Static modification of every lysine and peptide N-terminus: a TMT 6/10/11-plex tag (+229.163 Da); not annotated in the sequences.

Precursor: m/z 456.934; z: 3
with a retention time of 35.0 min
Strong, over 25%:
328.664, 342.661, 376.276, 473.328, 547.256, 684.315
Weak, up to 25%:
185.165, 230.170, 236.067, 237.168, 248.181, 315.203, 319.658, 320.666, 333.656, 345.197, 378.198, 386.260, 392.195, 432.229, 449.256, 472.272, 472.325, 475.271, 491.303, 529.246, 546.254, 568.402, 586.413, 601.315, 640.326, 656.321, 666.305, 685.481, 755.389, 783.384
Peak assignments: 376.276: y1 +K | 473.328: y2 +P | 237.168: y2++ | 586.413: y3 +L | 685.481: y4 +V | 345.197: b1 +D | 432.229: b2 +S | 547.256: b3 +D | 684.315: b4 +H | 342.661: b4++ | 783.384: b5 +V | 392.195: b5++ | 568.402: y3-H2O | 529.246: b3-H2O | 666.305: b4-H2O | 333.656: b4-H2O++ | 656.321: a4 | 755.389: a5 | 230.170: tag ion
Rank 1: DSDHVLPK, probability 99%
Mods: only the fixed ones | Elemental formula: C55[13C]8H103N13[15N]2O18 | Monoisotopic mass: 1367.7815 Da | Bond coverage: 7 of 7 | Protein match: LD45607p (CG31879, Q7KTG0) | Taxon: Drosophila melanogaster | Residues whose order the peaks leave open: none

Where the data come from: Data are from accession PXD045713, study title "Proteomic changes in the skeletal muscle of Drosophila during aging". This sample is of Drosophila melanogaster origin. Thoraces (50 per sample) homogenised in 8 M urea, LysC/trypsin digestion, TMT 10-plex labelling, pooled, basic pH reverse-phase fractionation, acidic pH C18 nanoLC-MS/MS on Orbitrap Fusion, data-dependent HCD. Sample details: run type: fraction series; strain: w1118; material: thorax (skeletal muscle), male; mixed conditions: age 1 week and 8 weeks; fraction: 9. The proteins were cleaved with trypsin. Spectra were recorded on Orbitrap Fusion using HCD fragmentation.